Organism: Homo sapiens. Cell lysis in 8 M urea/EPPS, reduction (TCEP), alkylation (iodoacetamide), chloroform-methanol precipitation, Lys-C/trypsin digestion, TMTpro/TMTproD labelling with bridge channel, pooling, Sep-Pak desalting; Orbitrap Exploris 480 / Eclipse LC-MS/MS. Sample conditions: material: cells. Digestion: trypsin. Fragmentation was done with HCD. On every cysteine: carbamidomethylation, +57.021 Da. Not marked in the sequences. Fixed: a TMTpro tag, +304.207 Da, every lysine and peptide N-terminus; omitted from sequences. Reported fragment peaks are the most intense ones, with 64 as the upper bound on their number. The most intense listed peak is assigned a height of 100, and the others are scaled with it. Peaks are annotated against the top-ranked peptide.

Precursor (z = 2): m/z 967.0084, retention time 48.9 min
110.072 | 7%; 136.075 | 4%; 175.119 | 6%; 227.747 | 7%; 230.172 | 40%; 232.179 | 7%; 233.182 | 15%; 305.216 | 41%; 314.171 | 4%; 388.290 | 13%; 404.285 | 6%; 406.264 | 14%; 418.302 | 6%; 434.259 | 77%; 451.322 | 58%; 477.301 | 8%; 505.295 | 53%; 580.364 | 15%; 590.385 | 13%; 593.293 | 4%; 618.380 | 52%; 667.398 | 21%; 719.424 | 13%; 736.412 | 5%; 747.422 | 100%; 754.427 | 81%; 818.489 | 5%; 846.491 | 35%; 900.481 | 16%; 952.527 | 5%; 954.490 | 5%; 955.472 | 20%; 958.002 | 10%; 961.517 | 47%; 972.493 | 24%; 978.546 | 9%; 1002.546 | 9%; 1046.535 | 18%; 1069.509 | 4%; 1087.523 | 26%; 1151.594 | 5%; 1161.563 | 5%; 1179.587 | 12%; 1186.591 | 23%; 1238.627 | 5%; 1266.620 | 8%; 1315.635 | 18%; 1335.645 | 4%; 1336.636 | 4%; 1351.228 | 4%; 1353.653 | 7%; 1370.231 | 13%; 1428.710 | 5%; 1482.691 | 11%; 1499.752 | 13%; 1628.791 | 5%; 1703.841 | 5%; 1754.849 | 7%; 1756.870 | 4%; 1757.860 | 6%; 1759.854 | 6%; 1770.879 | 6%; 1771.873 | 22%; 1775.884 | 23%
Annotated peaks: 451.322 (y1 +K), 580.364 (y2 +E), 667.398 (y3 +S), 754.427 (y4 +S), 972.493 (y5 +W(+31.99)), 1087.523 (y6 +D), 1186.591 (y7 +V), 1315.635 (y8 +E), 1428.710 (y9 +L), 1499.752 (y10 +A), 434.259 (b1 +E), 505.295 (b2 +A), 618.380 (b3 +L), 747.422 (b4 +E), 846.491 (b5 +V), 961.517 (b6 +D), 1179.587 (b7 +W(+31.99)), 1266.620 (b8 +S), 1353.653 (b9 +S), 1482.691 (b10 +E), 736.412 (y4-H2O), 954.490 (y5-H2O), 955.472 (y5-NH3), 1069.509 (y6-H2O), 1335.645 (b9-H2O), 406.264 (a1), 477.301 (a2), 590.385 (a3), 719.424 (a4), 1151.594 (a7), 1238.627 (a8), 958.002 (parent-H2O^2), 314.171 (int(ALE)), 305.216 (tag ion)
Matches:
  EALEVDW(+31.99)SSEK (fairly high)
Molecular formula: C72[13C]14H135N15[15N]4O30; Theoretical neutral mass: 1931.9973 Da; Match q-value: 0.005; From protein: SUMO-activating enzyme subunit 1 (SAE1, Q9UBE0); Neutral mass: 1932.002 Da; Order not shown by the fragments: none